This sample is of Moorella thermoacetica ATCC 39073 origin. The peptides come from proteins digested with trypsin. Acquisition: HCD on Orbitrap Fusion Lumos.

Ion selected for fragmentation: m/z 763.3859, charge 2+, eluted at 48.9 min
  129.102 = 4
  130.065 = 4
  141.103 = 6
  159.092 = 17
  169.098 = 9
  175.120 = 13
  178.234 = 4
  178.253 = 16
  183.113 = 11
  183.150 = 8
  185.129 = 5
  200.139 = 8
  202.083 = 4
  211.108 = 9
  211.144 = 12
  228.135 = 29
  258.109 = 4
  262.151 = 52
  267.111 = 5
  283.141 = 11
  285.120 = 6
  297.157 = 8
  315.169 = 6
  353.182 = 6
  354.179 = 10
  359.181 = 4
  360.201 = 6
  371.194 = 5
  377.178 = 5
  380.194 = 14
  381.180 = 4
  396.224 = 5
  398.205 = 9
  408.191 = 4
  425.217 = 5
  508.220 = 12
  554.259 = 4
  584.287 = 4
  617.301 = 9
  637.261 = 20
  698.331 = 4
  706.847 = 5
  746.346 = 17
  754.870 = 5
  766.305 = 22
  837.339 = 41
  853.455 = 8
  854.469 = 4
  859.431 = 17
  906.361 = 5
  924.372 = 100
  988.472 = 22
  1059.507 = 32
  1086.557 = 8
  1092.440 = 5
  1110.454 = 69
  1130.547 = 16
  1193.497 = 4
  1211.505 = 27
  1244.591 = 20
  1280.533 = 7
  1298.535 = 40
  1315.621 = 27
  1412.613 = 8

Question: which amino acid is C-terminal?
Arginine, i.e. R.

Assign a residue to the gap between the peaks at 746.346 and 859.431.
A difference of 113.085 is observed; it matches leucine or isoleucine (L/I), residue mass 113.084.

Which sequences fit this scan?
1) LPANAAEIEQEANR - near certain

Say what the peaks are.
1059.51 [y9+], 1315.62 [y12+], 988.47 [y8+], 1244.59 [y11+], 746.35 [y6+], 859.43 [y7+], 1130.55 [y10+], 175.12 [y1+], 211.14 [b2+], 283.14 [internal-PAN], 354.18 [internal-PANA], 617.30 [y5+], 183.15 [a2+], 360.20 [y3+], 353.18 [internal-IEQ-H2O], 396.22 [b4+], 371.19 [internal-IEQ], 754.87 [precursor-NH3++], 706.85 [y13++], 425.22 [internal-PANAA], 554.26 [internal-PANAAE], 698.33 [y13-NH3++]

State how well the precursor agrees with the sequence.
Expected m/z 763.3839; deviation +2.6 ppm.

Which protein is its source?
ATPase involved in DNA repair-like protein (Moth_1788, Q2RHK0), residues 679 to 692; the same sequence is also encoded elsewhere (other genes: 1).